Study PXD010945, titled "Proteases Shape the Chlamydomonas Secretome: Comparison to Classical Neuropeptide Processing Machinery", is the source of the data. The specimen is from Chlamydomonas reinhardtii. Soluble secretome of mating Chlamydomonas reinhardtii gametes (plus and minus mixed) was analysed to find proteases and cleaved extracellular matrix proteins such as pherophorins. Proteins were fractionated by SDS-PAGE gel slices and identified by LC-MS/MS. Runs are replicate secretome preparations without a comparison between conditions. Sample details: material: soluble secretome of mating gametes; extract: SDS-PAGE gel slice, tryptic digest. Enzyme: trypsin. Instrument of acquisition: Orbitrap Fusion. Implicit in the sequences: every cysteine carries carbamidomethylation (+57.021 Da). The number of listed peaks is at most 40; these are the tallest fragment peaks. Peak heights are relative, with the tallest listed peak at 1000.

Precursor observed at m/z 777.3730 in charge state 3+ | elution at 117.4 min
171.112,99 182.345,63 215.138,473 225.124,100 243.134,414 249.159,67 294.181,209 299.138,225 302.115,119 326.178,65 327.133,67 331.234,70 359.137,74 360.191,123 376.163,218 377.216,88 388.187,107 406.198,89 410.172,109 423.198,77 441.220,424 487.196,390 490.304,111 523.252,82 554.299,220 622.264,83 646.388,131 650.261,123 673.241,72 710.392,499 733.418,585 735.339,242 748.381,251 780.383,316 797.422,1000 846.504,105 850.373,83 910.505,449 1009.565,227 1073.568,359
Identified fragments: 294.181 [y2] | 441.220 [y3] | 554.299 [y4] | 710.392 [y6] | 797.422 [y7] | 910.505 [y8] | 1073.568 [y9] | 780.383 [y14^2] | 243.134 [b2] | 406.198 [b3] | 377.216 [y3-CH4SO] | 490.304 [y4-CH4SO] | 646.388 [y6-CH4SO] | 846.504 [y8-CH4SO] | 1009.565 [y9-CH4SO] | 748.381 [y14-CH4SO^2] | 225.124 [b2-H2O] | 388.187 [b3-H2O] | 215.138 [a2] | 299.138 [internal-YY-CO] | 302.115 [internal-PGM(+15.99)] | 327.133 [internal-YY] | 359.137 [internal-PGM(+15.99)G] | 487.196 [internal-PGM(+15.99)GQ] | 650.261 [internal-PGM(+15.99)GQY]
Top candidate: ELYYTTPGM(+15.99)GQYISGVIM(+15.99)FK - 99%
Molecular formula: C107H160N22O32S2 | Calculated mass: 2329.1010 Da | Explained intensity: 76% | Bond coverage: 10 of 19 | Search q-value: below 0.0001 | Protein: fructose-bisphosphate aldolase (CHLRE_02g093450v5, A8I9H5) | Residues: 50-69 | Species: Chlamydomonas reinhardtii | Neutral mass: 2329.097 Da | Order not shown by the fragments: E1-L2, Y4-T6, P7-Q11, G15-V16, F19-K20